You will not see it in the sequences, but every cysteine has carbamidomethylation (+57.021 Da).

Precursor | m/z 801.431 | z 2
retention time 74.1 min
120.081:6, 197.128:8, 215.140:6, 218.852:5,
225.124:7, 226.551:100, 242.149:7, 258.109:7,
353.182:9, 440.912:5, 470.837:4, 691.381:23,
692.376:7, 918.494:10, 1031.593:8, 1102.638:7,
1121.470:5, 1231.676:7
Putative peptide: ELQEALNLPAAASFK
Confidence: 0.90
Share of listed intensity explained: 31% | Neutral mass: 1600.847 Da | Residues the ladder does not order: E1-Q3, L6-L8, P9-K15
Identified fragments:
120.081:6 immonium F, 197.128:8 unknown, 215.140:6 a2, 218.852:5 unknown,
225.124:7 b2-H2O, 226.551:100 unknown, 242.149:7 unknown, 258.109:7 unknown,
353.182:9 b3-H2O, 440.912:5 unknown, 470.837:4 unknown, 691.381:23 y7,
692.376:7 unknown, 918.494:10 unknown, 1031.593:8 y10, 1102.638:7 y11,
1121.470:5 unknown, 1231.676:7 y12

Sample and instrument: Taxonomy: Fomitopsis pinicola. Digestion was done with trypsin. Recorded on Orbitrap Exploris 480.